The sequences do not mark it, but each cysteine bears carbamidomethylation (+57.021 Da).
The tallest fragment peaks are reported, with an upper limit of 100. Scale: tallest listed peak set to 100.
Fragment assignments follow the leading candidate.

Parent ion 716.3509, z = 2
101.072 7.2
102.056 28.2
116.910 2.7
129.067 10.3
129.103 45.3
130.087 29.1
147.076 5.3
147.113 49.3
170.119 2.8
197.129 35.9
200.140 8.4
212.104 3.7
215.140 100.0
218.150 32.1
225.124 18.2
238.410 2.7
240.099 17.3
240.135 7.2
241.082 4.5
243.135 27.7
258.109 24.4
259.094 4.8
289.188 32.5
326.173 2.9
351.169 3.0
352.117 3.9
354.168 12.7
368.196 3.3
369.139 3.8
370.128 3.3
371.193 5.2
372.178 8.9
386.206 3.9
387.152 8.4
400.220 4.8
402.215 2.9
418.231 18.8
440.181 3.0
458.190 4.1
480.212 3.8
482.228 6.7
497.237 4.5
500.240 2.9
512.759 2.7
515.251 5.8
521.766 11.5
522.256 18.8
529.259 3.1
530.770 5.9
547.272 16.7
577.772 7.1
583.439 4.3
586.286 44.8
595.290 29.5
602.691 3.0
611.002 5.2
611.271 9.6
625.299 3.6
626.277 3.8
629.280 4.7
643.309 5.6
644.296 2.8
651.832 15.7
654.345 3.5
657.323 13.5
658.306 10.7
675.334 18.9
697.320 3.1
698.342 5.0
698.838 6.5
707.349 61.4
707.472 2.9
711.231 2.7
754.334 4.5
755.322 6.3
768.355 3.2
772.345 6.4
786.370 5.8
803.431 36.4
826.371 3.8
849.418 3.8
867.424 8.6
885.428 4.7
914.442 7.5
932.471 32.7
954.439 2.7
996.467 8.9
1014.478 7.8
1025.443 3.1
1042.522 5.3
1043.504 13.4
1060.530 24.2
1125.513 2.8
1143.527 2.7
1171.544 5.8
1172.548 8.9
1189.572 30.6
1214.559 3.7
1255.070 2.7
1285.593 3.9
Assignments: 147.11 (y(1) +K), 218.15 (y(2) +A), 289.19 (y(3) +A), 418.23 (y(4) +E), 547.27 (y(5) +E), 675.33 (y(6) +Q), 803.43 (y(7) +K), 402.22 (y(7)(2+)), 932.47 (y(8) +E), 1060.53 (y(9) +Q), 530.77 (y(9)(2+)), 1189.57 (y(10) +E), 595.29 (y(10)(2+)), 651.83 (y(11)(2+) +I), 243.14 (b(2) +EI), 372.18 (b(3) +E), 500.24 (b(4) +Q), 629.28 (b(5) +E), 885.43 (b(7) +KQ), 1014.48 (b(8) +E), 1143.53 (b(9) +E), 1214.56 (b(10) +A), 1285.59 (b(11) +A), 129.10 (y(1)-18), 130.09 (y(1)-17), 200.14 (y(2)-18), 400.22 (y(4)-18), 529.26 (y(5)-18), 657.32 (y(6)-18), 658.31 (y(6)-17), 1042.52 (y(9)-18), 1043.50 (y(9)-17), 521.77 (y(9)-18(2+)), 522.26 (y(9)-17(2+)), 1172.55 (y(10)-17), 586.29 (y(10)-18(2+)), 225.12 (b(2)-18), 354.17 (b(3)-18), 482.23 (b(4)-18), 611.27 (b(5)-18), 867.42 (b(7)-18), 996.47 (b(8)-18), 1125.51 (b(9)-18), 102.06 (a(1)), 215.14 (a(2)), 707.35 (p-18(2+)), 240.10 (internal EQ-18), 241.08 (internal EE-18), 258.11 (internal EQ), 259.09 (internal EE), 368.20 (internal QEK-18), 369.14 (internal EQE-18), 371.19 (internal IEQ), 386.21 (internal QEK), 387.15 (internal EQE), 458.19 (internal QEEA), 515.25 (internal EQEK), 101.07 (Q immonium)
Call: EIEQEKQEEAAK [0.99]
Modifications: none
Chemical formula: C59H98N16O25
Calculated mass: 1430.6889 Da
Precursor error: -1.2 ppm
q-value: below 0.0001
Precursor neutral mass: 1430.687 Da

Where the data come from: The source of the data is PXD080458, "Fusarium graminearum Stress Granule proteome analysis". The sample was sourced from Fusarium graminearum. Experimental condition: extract: stress granule-enriched fraction. Cleavage enzyme: trypsin. Which instrument? Q Exactive.